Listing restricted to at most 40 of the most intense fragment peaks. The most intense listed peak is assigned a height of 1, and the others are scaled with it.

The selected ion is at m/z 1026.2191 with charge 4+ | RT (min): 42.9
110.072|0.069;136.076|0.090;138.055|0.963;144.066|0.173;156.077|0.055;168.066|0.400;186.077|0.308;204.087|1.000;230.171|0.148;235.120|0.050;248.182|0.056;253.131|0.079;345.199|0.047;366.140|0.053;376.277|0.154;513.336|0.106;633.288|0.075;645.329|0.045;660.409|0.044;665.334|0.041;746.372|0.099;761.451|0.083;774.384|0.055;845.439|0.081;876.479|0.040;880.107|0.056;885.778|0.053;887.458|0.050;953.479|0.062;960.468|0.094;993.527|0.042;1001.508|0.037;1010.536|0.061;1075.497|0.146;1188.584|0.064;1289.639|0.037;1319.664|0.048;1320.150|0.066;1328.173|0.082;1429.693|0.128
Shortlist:
- [+229.1629]-DQC[+57.0215]IVDDITYNVNDTFHK[+229.1629] carrying about 1445 Da of N-glycan of unsettled composition, taking the precursor as the M+2 isotope peak, 0.90
Peak identities: H immonium (110.072) | Y immonium (136.076) | HexNAc fragment (138.055) | HexNAc fragment (144.066) | HexNAc-2H2O (168.066) | HexNAc-H2O (186.077) | HexNAc (204.087) | intact tag (230.171) | b1 (345.199) | HexHexNAc (366.140) | y1 (376.277) | y2 (513.336) | b3 (633.288) | y3 (660.409) | b4 (746.372) | y4 (761.451) | b5 (845.439) | y5 (876.479) | Y0+++ (885.778) | Y1+++ (953.479) | b6 (960.468) | b7 (1075.497) | b8 (1188.584) | b9 (1289.639) | Y0++ (1328.173) | Y1++ (1429.693)

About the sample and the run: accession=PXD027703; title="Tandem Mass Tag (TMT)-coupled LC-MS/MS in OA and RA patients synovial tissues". The origin of the sample is Homo sapiens. Sample details: run type: fraction series; material: synovial tissue; mixed groups: rheumatoid arthritis pools and osteoarthritis pools; extract: high pH reversed-phase peptide fraction. The digesting enzyme was trypsin. Spectra were recorded on Q Exactive using HCD fragmentation.